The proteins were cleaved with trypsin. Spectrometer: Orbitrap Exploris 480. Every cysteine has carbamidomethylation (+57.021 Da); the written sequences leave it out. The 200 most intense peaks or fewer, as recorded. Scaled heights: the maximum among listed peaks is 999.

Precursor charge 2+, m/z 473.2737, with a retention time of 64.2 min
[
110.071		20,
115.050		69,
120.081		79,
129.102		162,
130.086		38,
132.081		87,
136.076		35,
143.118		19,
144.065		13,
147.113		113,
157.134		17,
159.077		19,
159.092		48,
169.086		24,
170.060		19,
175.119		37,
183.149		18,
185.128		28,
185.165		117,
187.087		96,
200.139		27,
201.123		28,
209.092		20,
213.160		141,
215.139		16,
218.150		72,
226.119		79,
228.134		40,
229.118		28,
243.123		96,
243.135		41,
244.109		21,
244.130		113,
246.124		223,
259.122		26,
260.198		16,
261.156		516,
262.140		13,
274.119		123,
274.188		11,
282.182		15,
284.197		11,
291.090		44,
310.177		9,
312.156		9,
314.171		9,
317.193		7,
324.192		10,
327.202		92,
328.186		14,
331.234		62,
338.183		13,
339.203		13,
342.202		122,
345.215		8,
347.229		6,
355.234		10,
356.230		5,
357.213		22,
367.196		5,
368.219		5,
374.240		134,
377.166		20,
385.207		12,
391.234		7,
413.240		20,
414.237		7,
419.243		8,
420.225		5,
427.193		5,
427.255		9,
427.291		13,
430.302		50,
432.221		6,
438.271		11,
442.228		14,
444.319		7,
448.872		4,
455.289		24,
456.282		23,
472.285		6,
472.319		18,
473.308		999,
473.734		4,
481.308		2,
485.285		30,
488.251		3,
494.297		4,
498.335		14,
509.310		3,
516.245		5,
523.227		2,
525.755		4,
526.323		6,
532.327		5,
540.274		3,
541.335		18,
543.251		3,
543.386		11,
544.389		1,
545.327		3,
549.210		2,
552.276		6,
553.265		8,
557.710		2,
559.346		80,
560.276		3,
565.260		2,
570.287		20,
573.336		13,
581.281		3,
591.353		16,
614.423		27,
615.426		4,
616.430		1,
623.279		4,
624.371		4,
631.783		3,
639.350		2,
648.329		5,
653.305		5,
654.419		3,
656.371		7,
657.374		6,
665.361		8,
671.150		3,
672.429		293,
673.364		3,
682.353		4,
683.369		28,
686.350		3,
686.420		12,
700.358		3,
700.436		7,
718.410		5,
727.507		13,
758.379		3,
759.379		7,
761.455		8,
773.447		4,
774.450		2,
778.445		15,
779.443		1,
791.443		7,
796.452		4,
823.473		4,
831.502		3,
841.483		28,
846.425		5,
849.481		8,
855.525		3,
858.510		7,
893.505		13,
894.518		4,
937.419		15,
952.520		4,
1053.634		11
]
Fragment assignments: 147.11 -> y1 +K | 218.15 -> y2 +A | 331.23 -> y3 +I | 430.30 -> y4 +V | 559.35 -> y5 +E | 672.43 -> y6 +L | 858.51 -> y7 +W | 274.12 -> b2 +SW | 516.25 -> b4 +LE | 129.10 -> y1-H2O | 130.09 -> y1-NH3 | 200.14 -> y2-H2O | 201.12 -> y2-NH3 | 541.34 -> y5-H2O | 654.42 -> y6-H2O | 841.48 -> y7-NH3 | 246.12 -> a2 | 488.25 -> a4 | 284.20 -> VIA internal | 324.19 -> LEV-H2O internal | 342.20 -> LEV internal | 413.24 -> EVIA internal | 455.29 -> LEVI internal | 159.09 -> W immonium
Suggested sequence: SWLEVIAK
Match probability: 99%
Elemental formula: C45H72N10O12; Precursor mass error: -0.3 ppm; Share of listed intensity explained: 29%; Residues whose order the peaks leave open: none
Another precursor seems to contribute: DTLAVALLK (2+, m/z 472.29): 260.20 -> y2 | 444.32 -> y4 | 543.39 -> y5 | 614.42 -> y6 | 727.51 -> y7